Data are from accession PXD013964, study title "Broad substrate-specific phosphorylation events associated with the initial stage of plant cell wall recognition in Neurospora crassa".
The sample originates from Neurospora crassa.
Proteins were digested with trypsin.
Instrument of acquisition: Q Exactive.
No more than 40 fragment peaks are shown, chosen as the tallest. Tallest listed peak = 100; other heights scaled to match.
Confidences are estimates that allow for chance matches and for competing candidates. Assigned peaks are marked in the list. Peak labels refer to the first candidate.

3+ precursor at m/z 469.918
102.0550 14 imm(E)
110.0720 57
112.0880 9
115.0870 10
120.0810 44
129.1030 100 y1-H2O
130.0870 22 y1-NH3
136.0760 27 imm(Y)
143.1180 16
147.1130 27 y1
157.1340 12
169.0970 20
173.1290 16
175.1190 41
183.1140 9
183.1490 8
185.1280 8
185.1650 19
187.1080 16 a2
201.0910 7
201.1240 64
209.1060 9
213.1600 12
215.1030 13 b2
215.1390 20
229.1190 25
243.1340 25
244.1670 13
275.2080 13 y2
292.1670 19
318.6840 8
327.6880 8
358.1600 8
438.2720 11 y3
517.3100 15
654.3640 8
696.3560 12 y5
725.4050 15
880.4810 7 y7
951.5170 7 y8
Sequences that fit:
- VDLEAAIEEYKK (99%)
Modifications: none
Cleavages seen: 7 of 11
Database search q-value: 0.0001
From protein: Elongation factor 1-gamma (NCU03826, Q7S7R7)
Protein positions: 34-45
Order not shown by the fragments: V1-D2, L3-E4, A6-I7